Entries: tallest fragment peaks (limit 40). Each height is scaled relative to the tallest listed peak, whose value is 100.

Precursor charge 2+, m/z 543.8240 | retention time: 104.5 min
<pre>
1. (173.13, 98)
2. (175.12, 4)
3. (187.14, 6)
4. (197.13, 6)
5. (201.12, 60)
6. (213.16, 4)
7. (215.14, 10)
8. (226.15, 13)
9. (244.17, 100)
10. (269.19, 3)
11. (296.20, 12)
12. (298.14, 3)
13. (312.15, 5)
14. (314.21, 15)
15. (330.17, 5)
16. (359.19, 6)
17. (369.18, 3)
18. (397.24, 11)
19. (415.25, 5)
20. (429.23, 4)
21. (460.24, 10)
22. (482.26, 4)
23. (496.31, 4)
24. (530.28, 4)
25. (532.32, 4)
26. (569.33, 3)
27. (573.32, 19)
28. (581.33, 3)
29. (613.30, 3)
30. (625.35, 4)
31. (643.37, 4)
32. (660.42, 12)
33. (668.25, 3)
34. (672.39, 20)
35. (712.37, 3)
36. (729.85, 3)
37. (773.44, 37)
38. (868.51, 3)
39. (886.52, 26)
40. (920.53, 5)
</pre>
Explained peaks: 244.17 is y2; 359.19 is y3; 460.24 is y4; 573.32 is y5; 672.39 is y6; 773.44 is y7; 886.52 is y8; 201.12 is b2; 314.21 is b3; 415.25 is b4; 226.15 is y2-H2O; 868.51 is y8-H2O; 296.20 is b3-H2O; 397.24 is b4-H2O; 496.31 is b5-H2O; 173.13 is a2; 187.14 is internal LT-CO; 213.16 is internal VL; 215.14 is internal LT; 312.15 is internal LTD-H2O; 330.17 is internal LTD; 429.23 is internal VLTD
Possible identities:
* SLLTVLTDPK, 99%
Formula: C49H87N11O16; Precursor mass error: +0.2 ppm; Source protein: Universal stress protein family protein (SPO3527, Q5LMN6); Position in protein: 5-14
Further peaks fit a co-eluting peptide: VPAEALMPYPFLRK, charge 3, m/z 544.64; its peaks: 197.13 is b2; 581.33 is b6; 660.42 is y5; 712.37 is b7; 920.53 is y7

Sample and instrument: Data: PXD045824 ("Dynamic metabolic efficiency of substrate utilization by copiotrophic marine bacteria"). The study covers Alteromonas macleodii and Ruegeria pomeroyi DSS-3. Experimental condition: strain: DSS-3; material: cells; medium: acetate. Digest: trypsin. Acquisition instrument: Orbitrap Fusion.